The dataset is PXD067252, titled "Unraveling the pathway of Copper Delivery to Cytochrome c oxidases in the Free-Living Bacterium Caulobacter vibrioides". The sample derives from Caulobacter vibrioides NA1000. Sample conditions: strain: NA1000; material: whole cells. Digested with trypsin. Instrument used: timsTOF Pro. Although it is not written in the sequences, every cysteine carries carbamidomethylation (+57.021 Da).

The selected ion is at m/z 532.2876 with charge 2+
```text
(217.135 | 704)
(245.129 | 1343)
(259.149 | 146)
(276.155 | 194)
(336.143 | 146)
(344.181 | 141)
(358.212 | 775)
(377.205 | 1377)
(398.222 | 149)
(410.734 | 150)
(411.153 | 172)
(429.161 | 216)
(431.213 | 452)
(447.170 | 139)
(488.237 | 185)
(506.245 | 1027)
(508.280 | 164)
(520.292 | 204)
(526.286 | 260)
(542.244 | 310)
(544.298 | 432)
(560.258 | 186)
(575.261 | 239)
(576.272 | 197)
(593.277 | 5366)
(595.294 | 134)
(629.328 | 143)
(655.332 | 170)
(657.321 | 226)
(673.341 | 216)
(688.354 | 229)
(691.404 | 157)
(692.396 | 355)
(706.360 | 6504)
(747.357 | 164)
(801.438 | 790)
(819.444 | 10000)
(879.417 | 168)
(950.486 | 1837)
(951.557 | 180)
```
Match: LMLLSETEK (0.99)
Molecular formula: C46H82N10O16S | Explained intensity: 87% | Species: Caulobacter vibrioides | Residues the ladder does not order: E8-K9
Fragment ions: y7 = 819.44, y6 = 706.36, y5 = 593.28, y8 = 950.49, y3 = 377.21, b2 = 245.13, y4 = 506.25, y7-H2O = 801.44, b3 = 358.21, a2 = 217.14, int(LSET) = 431.21, y5-H2O = 575.26, y6-H2O = 688.35, y2 = 276.16, y4-H2O = 488.24, int(SETE) = 447.17